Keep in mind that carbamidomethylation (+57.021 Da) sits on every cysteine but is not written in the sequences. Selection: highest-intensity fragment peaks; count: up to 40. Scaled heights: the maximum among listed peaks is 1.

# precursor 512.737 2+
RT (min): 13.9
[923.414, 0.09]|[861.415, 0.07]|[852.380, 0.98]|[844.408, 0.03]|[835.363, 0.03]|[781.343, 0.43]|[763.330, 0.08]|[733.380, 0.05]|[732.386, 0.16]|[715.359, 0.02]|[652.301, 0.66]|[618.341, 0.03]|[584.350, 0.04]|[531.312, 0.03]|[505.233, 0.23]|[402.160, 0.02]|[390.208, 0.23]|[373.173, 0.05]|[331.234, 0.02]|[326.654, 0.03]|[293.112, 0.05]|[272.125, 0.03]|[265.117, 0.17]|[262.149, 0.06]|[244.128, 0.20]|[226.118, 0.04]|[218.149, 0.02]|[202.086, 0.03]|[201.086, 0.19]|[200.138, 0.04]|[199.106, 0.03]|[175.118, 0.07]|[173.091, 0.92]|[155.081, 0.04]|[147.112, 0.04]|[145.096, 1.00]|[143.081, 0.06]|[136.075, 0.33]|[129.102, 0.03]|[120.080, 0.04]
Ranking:
1) TAAEFDQSR (prob. 99%)
Mods: none
Theoretical neutral mass: 1023.4621 Da
Protein: Rho-associated protein kinase let-502 (let-502, P92199)
Observed mass: 1023.459 Da
Residues whose order the peaks leave open: none
Explained peaks:
mz,ion
120.080,imm. F
143.081,int. AA
145.096,a2
155.081,b2-H2O
173.091,b2
175.118,y1
201.086,int. AE
226.118,b3-H2O
244.128,b3
262.149,y2
272.125,int. AAE
326.654,y5^2
373.173,b4
390.208,y3
505.233,y4
652.301,y5
781.343,y6
852.380,y7
923.414,y8

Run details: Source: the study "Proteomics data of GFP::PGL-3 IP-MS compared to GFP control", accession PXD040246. Species: Caenorhabditis elegans. Digested with trypsin. Instrument: Orbitrap Exploris 480 (fragmentation by HCD).